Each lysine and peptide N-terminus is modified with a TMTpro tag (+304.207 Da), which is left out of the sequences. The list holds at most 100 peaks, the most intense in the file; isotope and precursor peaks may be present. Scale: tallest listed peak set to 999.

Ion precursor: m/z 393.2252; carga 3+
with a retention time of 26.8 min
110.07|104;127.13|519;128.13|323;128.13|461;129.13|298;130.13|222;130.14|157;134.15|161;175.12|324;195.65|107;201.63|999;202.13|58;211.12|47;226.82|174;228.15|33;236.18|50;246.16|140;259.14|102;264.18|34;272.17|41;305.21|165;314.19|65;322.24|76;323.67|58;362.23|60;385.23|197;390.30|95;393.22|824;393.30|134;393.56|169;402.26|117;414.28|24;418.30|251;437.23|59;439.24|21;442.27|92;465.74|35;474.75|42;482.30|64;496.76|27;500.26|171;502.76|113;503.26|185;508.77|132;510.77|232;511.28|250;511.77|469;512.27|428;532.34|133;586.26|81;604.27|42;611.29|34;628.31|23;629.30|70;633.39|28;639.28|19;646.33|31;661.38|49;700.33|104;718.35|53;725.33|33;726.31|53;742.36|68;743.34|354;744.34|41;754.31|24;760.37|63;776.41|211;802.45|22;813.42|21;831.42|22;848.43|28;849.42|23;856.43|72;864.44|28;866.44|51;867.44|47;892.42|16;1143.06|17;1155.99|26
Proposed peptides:
* INEDARR 98%
Matched intensity: 63% | Bond coverage: 5 of 6 | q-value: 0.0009
Ions assigned: 175.12 y1+, 402.26 y3+, 201.63 y3++, 259.14 y4++, 646.33 y5+, 323.67 y5++, 760.37 y6+, 418.30 b1+, 532.34 b2+, 661.38 b3+, 776.41 b4+, 314.19 y2-NH3+, 385.23 y3-NH3+, 500.26 y4-NH3+, 628.31 y5-H2O+, 629.30 y5-NH3+, 742.36 y6-H2O+, 743.34 y6-NH3+, 390.30 a1+, 633.39 a3+, 393.22 precursor+++, 228.15 AR internal, 305.21 whole tag, 127.13 tag reporter, 128.13 tag reporter, 128.13 tag reporter, 129.13 tag reporter, 130.13 tag reporter, 130.14 tag reporter, 134.15 tag reporter, 202.13 y3++ isotope, 393.56 precursor+++ isotope, 744.34 y6-NH3+ isotope

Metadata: The proteins underwent trypsin digestion. Which instrument? Orbitrap Fusion Lumos.